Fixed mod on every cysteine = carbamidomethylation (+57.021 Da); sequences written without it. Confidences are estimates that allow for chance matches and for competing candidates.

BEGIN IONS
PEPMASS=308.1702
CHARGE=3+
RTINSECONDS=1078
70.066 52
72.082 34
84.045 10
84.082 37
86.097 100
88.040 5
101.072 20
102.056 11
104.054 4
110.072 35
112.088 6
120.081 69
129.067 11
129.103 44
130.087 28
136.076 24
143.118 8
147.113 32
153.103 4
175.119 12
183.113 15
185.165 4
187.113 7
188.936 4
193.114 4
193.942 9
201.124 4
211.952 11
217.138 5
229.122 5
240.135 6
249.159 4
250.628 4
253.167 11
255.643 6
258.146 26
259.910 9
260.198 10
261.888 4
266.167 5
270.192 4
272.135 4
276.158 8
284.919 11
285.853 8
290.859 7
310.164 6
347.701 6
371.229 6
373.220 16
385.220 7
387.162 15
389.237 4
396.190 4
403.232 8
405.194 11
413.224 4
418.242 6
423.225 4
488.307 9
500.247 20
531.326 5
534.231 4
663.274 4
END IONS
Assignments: 84.082: K-NH3 immonium, 86.097: L/I immonium, 88.040: D immonium, 112.088: R-NH3 immonium, 129.103: y1-H2O, 130.087: y1-NH3, 136.076: Y immonium, 147.113: y1, 201.124: a2, 229.122: b2, 260.198: y2, 266.167: y4++, 347.701: y5++, 385.220: DRI internal, 531.326: y4
Proposed peptides:
* IDYDRIK 55%

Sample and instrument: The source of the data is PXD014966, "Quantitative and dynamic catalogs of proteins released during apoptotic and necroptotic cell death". The sample comes from Homo sapiens. Experimental condition: treatment: vehicle (DMSO); time: 7 h; method: label-free. Proteins were proteolysed with trypsin. The peptide ions were fragmented by HCD.